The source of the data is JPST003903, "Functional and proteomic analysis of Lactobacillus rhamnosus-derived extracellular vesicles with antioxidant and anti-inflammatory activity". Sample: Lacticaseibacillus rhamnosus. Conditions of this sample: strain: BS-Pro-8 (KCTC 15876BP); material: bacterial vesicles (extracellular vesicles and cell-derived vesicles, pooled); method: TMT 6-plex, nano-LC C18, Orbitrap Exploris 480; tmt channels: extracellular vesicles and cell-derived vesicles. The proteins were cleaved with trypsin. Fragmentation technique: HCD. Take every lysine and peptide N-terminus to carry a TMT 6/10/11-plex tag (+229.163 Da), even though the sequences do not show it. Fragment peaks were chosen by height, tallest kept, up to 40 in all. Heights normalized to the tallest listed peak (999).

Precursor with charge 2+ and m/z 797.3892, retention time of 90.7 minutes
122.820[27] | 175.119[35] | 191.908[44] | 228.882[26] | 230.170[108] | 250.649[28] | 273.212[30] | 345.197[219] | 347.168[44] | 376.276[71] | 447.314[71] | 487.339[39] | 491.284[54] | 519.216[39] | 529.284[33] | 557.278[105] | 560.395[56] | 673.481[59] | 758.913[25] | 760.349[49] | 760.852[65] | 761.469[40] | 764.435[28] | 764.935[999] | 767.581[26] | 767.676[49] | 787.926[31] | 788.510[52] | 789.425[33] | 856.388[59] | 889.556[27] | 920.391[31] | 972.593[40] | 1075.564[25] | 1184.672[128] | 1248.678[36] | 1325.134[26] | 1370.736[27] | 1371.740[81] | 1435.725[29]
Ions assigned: 175.119: y1 | 347.168: y3 | 519.216: y5 | 1075.564: b9 | 230.170: tag ion
Candidate: GADVGLAFDGDGDR (uncertain)